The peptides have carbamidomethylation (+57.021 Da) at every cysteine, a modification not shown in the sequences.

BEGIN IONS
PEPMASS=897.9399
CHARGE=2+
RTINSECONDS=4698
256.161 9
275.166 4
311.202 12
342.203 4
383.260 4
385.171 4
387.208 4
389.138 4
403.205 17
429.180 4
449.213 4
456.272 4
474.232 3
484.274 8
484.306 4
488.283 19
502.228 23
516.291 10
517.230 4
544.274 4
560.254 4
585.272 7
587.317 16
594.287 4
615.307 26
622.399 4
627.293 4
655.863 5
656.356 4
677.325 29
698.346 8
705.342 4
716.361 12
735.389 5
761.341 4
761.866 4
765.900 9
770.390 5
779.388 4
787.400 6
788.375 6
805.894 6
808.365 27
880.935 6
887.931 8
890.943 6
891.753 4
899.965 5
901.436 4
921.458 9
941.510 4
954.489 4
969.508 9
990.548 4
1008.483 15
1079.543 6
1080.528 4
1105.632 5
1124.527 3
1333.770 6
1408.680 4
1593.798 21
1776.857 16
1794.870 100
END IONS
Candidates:
1. LAAMDLTASIMCLEQK (99%)
Mods: only the fixed ones | Formula: C75H131N19O25S3 | Calculated monoisotopic mass: 1793.8726 Da | Error: -4.1 ppm | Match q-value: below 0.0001 | Neutral mass: 1793.865 Da | Stretches of unproven order: L1-A2, C12-E14, Q15-K16
Peak annotations:
* 256.161 = b3
* 275.166 = y2
* 387.208 = b4
* 502.228 = b5
* 587.317 = a6
* 615.307 = b6
* 677.325 = y5
* 698.346 = b7-H2O
* 716.361 = b7
* 761.866 = y13-NH3²⁺
* 787.400 = b8
* 805.894 = y14²⁺
* 808.365 = y6
* 921.458 = y7
* 969.508 = b10-H2O
* 1008.483 = y8
* 1079.543 = y9
* 1408.680 = y12
* 1794.870 = precursor

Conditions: Enzyme used for proteolysis: trypsin.